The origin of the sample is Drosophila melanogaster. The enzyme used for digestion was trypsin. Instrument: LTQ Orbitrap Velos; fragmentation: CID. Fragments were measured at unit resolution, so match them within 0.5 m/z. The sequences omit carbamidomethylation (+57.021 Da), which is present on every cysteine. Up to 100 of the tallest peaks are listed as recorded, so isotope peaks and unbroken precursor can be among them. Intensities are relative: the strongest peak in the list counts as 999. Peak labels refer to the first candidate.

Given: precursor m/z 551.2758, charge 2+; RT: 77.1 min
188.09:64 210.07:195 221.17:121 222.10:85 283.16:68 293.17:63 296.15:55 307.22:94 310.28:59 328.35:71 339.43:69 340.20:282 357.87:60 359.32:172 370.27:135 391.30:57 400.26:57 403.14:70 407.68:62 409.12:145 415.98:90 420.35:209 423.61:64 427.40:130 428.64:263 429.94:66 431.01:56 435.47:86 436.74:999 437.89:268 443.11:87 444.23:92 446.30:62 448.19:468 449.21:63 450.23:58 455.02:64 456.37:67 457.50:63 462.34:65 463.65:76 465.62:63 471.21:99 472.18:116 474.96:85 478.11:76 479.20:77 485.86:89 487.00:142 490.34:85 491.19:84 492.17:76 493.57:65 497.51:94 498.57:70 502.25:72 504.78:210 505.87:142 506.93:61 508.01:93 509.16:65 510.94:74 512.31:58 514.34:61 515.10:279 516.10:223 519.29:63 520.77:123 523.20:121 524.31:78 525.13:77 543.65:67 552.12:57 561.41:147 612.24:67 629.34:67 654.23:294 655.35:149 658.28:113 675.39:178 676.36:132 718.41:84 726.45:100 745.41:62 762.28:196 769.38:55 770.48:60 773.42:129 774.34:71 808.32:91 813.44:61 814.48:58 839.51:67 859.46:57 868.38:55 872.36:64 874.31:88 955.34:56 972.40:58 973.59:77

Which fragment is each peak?
448.19 = y4; 654.23 = b6; 340.20 = b3; 762.28 = y7; 210.07 = b2-NH3; 675.39 = y6; 655.35 = b6+i; 561.41 = y5; 409.12 = b4-H2O; 427.40 = b4; 523.20 = b5-H2O; 973.59 = y9-NH3; 449.21 = y4+i; 745.41 = y7-NH3; 955.34 = b9; 868.38 = b8; 769.38 = b7

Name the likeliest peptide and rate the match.
[Gln->pyro-Glu]-QDLSNLDVSK
Posterior probability: 99%
Other candidates: none

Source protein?
Eukaryotic translation initiation factor 2 subunit 3 (eIF2gamma, Q24208), residues 17 to 26; it is shared, with other genes numbering 2.